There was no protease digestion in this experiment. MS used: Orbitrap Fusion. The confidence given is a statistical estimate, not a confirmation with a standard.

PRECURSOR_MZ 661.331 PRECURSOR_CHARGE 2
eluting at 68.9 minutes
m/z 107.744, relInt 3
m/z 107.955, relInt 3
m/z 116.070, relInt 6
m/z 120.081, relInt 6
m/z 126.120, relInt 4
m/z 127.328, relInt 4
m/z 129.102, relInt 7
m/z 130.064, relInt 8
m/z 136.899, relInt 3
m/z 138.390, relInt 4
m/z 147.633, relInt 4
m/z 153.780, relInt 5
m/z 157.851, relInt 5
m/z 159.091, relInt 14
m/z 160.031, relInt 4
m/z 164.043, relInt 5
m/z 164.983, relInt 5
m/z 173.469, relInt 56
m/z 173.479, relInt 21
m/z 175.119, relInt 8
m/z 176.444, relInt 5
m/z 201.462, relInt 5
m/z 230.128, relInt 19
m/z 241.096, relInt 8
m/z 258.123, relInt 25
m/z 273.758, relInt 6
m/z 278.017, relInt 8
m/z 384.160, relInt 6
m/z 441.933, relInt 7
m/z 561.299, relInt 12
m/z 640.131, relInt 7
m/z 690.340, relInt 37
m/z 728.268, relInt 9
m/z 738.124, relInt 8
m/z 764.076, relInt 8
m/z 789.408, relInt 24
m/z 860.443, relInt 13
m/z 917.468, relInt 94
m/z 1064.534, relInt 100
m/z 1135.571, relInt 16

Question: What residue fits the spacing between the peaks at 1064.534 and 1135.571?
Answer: They sit 71.037 apart, and that matches alanine (A) (residue mass 71.037).

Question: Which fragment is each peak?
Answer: 175.119 -> y_1; 561.299 -> y_5; 690.340 -> y_6; 789.408 -> y_7; 860.443 -> y_8; 917.468 -> y_9; 1064.534 -> y_10; 1135.571 -> y_11; 258.123 -> b_2; 230.128 -> a_2; 120.081 -> Imm-F; 159.091 -> Imm-W

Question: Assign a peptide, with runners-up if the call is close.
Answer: WAFGAVEAISDR
Confidence: 0.99

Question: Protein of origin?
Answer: Cathepsin B (CTSB, P07858), residues 109 to 120.

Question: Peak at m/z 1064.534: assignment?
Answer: m/z 1064.534 corresponds to y_10, i.e. the last 10 residues (FGAVEAISDR), charge 1+.

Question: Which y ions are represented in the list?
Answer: y1, y5, y6, y7, y8, y9, y10 and y11.